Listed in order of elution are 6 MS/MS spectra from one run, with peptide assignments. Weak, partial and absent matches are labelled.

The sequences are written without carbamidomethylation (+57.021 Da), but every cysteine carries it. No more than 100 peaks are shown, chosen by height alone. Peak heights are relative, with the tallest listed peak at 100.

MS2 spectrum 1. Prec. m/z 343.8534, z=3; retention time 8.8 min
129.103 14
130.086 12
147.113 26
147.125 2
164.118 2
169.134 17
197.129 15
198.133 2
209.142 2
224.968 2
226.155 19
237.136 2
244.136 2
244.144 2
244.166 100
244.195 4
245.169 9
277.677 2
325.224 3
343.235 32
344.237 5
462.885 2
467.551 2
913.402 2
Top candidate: KPPDSYPPK isolated at M+1 (0.30)
Precursor neutral mass: 1028.538 Da (M+1 peak)
Peak labels: 129.103 = y1-H2O, 130.086 = y1-NH3, 147.113 = y1, 226.155 = b2, 244.166 = y2, 245.169 = y2 13C

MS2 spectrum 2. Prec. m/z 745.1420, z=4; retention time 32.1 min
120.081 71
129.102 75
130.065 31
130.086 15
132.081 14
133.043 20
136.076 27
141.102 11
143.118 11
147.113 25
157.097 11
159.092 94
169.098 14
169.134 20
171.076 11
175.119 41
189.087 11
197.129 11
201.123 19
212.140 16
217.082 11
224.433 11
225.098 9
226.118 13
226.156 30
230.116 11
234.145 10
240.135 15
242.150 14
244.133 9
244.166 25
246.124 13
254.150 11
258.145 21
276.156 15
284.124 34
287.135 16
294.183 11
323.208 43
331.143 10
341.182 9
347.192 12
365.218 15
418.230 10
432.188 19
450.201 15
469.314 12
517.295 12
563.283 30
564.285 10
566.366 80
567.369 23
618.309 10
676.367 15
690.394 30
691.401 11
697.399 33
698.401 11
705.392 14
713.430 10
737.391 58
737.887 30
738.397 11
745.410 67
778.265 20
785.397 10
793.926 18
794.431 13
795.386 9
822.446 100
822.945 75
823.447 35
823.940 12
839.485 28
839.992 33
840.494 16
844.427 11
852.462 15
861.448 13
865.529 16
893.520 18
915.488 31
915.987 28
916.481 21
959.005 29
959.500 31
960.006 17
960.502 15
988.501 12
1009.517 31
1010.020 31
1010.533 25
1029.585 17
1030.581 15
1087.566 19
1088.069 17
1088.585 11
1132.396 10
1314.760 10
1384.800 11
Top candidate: (carb)-DKYILQGVTSWGLGCARPNKPGVYVR (0.80); DK(carb)YILQGVTSWGLGCARPNKPGVYVR (0.05)
Protein's organism: Homo sapiens
Precursor neutral mass: 2976.539 Da
Peak labels for the leading candidate: 133.043 = C(cam) immonium, 136.076 = Y immonium, 159.092 = W immonium, 175.119 = y1, 240.135 = GVT-H2O internal, 254.150 = PGV internal, 258.145 = GVT internal, 287.135 = b2, 331.143 = SWG internal, 432.188 = b3-H2O, 450.201 = b3, 563.283 = b4, 564.285 = b4 13C, 676.367 = b5, 690.394 = y6, 691.401 = y6 13C, 737.391 = y13++, 737.887 = y13++ 13C, 793.926 = y14++, 794.431 = y14++ 13C, 822.446 = y15++, 822.945 = y15++ 13C, 823.447 = y15++ 13C2, 844.427 = b7-NH3, 861.448 = b7, 915.488 = y16++, 915.987 = y16++ 13C, 916.481 = y16++ 13C2, 959.005 = y17++, 959.500 = y17++ 13C, 960.006 = y17++ 13C2, 960.502 = y17++ 13C3, 1009.517 = y18++, 1010.020 = y18++ 13C, 1029.585 = y9, 1030.581 = y9 13C, 1087.566 = y20++, 1088.069 = y20++ 13C

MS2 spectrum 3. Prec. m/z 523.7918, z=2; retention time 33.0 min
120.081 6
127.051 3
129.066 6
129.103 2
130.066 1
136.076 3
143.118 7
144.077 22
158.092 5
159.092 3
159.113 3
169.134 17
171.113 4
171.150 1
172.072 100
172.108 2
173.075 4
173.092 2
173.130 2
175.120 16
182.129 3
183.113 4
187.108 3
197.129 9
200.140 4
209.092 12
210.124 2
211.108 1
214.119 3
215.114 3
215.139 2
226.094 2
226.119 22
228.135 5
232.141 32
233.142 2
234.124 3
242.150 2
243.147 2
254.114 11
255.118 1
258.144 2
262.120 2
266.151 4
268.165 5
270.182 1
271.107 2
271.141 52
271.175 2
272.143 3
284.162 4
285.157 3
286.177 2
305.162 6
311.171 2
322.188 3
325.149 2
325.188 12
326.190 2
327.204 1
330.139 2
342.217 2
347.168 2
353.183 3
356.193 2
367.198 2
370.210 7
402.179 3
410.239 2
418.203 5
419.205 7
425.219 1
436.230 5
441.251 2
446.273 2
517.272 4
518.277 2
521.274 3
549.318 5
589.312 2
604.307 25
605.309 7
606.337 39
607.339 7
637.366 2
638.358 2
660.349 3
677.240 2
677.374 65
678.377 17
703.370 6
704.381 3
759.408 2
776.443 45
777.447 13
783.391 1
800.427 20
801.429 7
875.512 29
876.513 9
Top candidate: (carb)-QVVAGLNFR (0.90)
Calculated monoisotopic mass: 1045.5669 Da
Precursor error: +2.1 ppm
Bond coverage: 8 of 8
Protein's organism: Homo sapiens
Precursor neutral mass: 1045.569 Da
Peak labels: 120.081 = F immonium, 129.066 = AG internal, 143.118 = VA-CO internal, 144.077 = a1, 158.092 = y1-NH3, 171.113 = VA internal, 172.072 = b1, 173.075 = b1 13C, 175.120 = y1, 200.140 = LN-CO internal, 228.135 = LN internal, 234.124 = NF-CO internal, 242.150 = AGL internal, 243.147 = a2, 254.114 = b2-NH3, 255.118 = b2-NH3 13C, 262.120 = NF internal, 270.182 = VVA internal, 271.141 = b2, 272.143 = b2 13C, 285.157 = GLN internal, 305.162 = y2-NH3, 322.188 = y2, 327.204 = VVAG internal, 342.217 = a3, 353.183 = b3-NH3, 356.193 = AGLN internal, 370.210 = b3, 419.205 = y3-NH3, 436.230 = y3, 441.251 = b4, 549.318 = y4, 589.312 = y5-NH3, 606.337 = y5, 607.339 = y5 13C, 660.349 = y6-NH3, 677.374 = y6, 678.377 = y6 13C, 776.443 = y7, 777.447 = y7 13C, 875.512 = y8, 876.513 = y8 13C

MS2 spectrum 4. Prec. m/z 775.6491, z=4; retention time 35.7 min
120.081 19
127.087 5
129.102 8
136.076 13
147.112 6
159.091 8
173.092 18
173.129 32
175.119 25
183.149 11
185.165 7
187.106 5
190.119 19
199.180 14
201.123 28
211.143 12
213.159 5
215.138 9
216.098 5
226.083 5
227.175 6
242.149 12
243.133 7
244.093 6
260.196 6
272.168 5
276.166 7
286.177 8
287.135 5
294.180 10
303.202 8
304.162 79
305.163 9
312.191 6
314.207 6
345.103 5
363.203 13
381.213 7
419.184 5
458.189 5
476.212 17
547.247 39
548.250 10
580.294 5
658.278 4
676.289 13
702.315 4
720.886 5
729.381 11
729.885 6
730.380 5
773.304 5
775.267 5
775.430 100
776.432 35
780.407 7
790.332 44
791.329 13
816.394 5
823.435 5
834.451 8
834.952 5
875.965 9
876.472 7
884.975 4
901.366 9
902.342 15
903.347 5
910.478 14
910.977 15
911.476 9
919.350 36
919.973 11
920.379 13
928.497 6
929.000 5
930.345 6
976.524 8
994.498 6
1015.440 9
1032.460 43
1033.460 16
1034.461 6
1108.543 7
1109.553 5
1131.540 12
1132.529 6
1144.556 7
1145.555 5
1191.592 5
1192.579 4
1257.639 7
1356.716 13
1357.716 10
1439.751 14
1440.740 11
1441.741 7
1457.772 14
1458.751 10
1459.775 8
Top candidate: SILQMSLD(-h2o)HHIVTPLTSLVIENEAGDER (0.60); SILQMS(-h2o)LDHHIVTPLTSLVIENEAGDER (0.25)
Protein's organism: Homo sapiens
Precursor neutral mass: 3098.567 Da
Peak labels for the leading candidate: 173.129 = a2, 175.119 = y1, 183.149 = PL-CO internal, 185.165 = IV-CO internal, 199.180 = IL-CO internal, 201.123 = b2, 211.143 = PL internal, 213.159 = IV internal, 215.138 = LT internal, 216.098 = EN-CO internal, 226.083 = EN-H2O internal, 227.175 = IL internal, 242.149 = LQ internal, 243.133 = IE internal, 244.093 = EN internal, 287.135 = y2-NH3, 294.180 = TPL-H2O internal, 304.162 = y2, 305.163 = y2 13C, 312.191 = TPL internal, 314.207 = b3, 419.184 = y3, 476.212 = y4, 547.247 = y5, 548.250 = y5 13C, 658.278 = y6-H2O, 676.289 = y6, 729.381 = b13++, 729.885 = b13++ 13C, 730.380 = b13++ 13C2, 773.304 = y7-NH3, 790.332 = y7, 791.329 = y7 13C, 834.451 = b15++, 834.952 = b15++ 13C, 875.965 = b16-H2O++, 876.472 = b16-H2O++ 13C, 884.975 = b16++, 901.366 = y8-H2O, 902.342 = y8-NH3, 903.347 = y8-NH3 13C, 919.973 = b17-NH3++, 928.497 = b17++, 929.000 = b17++ 13C, 976.524 = b18-NH3++, 1015.440 = y9-NH3, 1032.460 = y9, 1033.460 = y9 13C, 1034.461 = y9 13C2, 1144.556 = b10, 1145.555 = b10 13C, 1257.639 = b11, 1356.716 = b12, 1357.716 = b12 13C, 1439.751 = b13-H2O

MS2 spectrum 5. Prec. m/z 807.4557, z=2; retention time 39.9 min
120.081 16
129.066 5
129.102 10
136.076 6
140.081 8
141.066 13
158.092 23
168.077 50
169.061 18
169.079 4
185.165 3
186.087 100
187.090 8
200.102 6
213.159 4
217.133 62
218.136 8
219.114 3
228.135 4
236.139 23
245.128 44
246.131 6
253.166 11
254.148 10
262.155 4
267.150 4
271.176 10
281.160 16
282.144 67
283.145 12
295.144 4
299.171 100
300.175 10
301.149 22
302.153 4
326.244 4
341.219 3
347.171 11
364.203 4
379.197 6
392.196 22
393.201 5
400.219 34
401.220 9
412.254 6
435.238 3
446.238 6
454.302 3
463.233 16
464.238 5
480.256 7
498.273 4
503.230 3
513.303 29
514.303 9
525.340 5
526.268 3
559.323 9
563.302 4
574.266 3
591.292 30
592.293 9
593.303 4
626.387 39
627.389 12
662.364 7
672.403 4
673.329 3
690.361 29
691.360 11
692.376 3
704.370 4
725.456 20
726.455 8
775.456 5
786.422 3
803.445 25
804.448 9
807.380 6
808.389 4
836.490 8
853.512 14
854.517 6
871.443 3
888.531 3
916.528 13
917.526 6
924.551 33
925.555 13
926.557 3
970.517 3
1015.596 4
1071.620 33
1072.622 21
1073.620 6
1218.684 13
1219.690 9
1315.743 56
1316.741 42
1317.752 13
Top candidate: QGIPFFAQVLLVD(-h2o)GK (0.90)
Calculated monoisotopic mass: 1612.8977 Da
Precursor error: -0.5 ppm
Bond coverage: 11 of 14
Protein's organism: Homo sapiens
Precursor neutral mass: 1612.897 Da
Peak labels: 120.081 = F immonium, 129.102 = y1-H2O, 158.092 = a2, 168.077 = b2-H2O, 169.061 = b2-NH3, 169.079 = b2-H2O 13C, 185.165 = VL-CO internal, 186.087 = b2, 187.090 = b2 13C, 200.102 = AQ internal, 213.159 = VL internal, 217.133 = PF-CO internal, 218.136 = PF-CO internal 13C, 219.114 = FA internal, 228.135 = QV internal, 245.128 = PF internal, 246.131 = PF internal 13C, 267.150 = FF-CO internal, 271.176 = a3, 281.160 = b3-H2O, 282.144 = b3-NH3, 283.145 = b3-NH3 13C, 295.144 = FF internal, 299.171 = b3, 300.175 = b3 13C, 301.149 = y3, 302.153 = y3 13C, 326.244 = VLL internal, 341.219 = QVL internal, 347.171 = FAQ internal, 379.197 = b4-NH3, 392.196 = PFF internal, 393.201 = PFF internal 13C, 400.219 = y4, 401.220 = y4 13C, 412.254 = AQVL internal, 446.238 = FAQV internal, 454.302 = QVLL internal, 463.233 = PFFA internal, 464.238 = PFFA internal 13C, 513.303 = y5, 514.303 = y5 13C, 526.268 = b5-NH3, 591.292 = PFFAQ internal, 592.293 = PFFAQ internal 13C, 626.387 = y6, 627.389 = y6 13C, 662.364 = a6, 673.329 = b6-NH3, 690.361 = b6, 691.360 = b6 13C, 725.456 = y7, 726.455 = y7 13C, 836.490 = y8-NH3, 853.512 = y8, 854.517 = y8 13C, 871.443 = b8-H2O, 924.551 = y9, 925.555 = y9 13C, 926.557 = y9 13C2, 970.517 = b9-H2O, 1071.620 = y10, 1072.622 = y10 13C, 1073.620 = y10 13C2, 1218.684 = y11, 1219.690 = y11 13C, 1315.743 = y12, 1316.741 = y12 13C, 1317.752 = y12 13C2

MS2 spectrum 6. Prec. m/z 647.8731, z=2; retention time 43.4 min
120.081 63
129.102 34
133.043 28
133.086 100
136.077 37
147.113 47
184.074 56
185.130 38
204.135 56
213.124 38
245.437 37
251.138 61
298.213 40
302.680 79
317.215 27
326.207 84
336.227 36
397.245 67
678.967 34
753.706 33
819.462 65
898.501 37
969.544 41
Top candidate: (fo)-ALLAYAFSLLGK (0.90)
Calculated monoisotopic mass: 1293.7333 Da
Precursor error: -1.3 ppm
Bond coverage: 6 of 11
Protein's organism: Homo sapiens
Precursor neutral mass: 1293.732 Da
Peak labels: 120.081 = F immonium, 129.102 = y1-H2O, 136.077 = Y immonium, 147.113 = y1, 185.130 = a2, 204.135 = y2, 213.124 = b2, 298.213 = a3, 317.215 = y3, 326.207 = b3, 397.245 = b4, 898.501 = y8, 969.544 = y9

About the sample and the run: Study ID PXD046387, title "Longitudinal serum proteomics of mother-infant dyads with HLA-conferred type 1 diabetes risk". Sample from Homo sapiens. Proteolytic enzyme: trypsin. Which instrument and fragmentation? Q Exactive HF and HCD.